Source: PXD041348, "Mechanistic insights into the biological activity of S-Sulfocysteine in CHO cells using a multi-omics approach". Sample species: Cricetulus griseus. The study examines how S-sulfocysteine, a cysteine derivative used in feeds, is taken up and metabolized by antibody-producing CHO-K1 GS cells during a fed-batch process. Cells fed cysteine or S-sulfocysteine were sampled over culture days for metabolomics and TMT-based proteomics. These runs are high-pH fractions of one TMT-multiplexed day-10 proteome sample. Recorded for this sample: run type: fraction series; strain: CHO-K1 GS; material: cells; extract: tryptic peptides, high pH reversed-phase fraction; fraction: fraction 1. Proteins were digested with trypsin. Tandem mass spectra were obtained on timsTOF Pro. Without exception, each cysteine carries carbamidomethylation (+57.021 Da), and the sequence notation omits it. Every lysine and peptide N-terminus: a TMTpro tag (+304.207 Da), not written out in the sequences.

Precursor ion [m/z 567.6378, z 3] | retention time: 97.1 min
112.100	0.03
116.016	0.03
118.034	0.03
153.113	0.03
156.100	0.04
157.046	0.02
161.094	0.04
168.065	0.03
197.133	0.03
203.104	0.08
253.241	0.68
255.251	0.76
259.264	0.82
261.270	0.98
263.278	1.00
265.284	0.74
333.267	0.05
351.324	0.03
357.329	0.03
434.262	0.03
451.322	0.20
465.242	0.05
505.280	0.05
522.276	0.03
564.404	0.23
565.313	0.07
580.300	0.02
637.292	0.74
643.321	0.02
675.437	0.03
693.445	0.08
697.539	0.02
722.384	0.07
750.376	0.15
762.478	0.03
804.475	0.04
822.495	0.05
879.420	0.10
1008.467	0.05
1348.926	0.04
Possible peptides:
1. CGDLEEELK | confident
Modifications: only the fixed ones; Molecular formula: C60[13C]14H123N13[15N]4O25S; Precursor mass error: -1.9 ppm; Intensity explained: 24%; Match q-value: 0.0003; Observed mass: 1699.892 Da; Stretches of unproven order: none
Interpreted peaks: y1 451.322, b1 465.242, b2 522.276, y2 564.404, b3 637.292, y3-H2O 675.437, y3 693.445, a4 722.384, b4 750.376, y4-H2O 804.475, y4 822.495, b5 879.420, b6 1008.467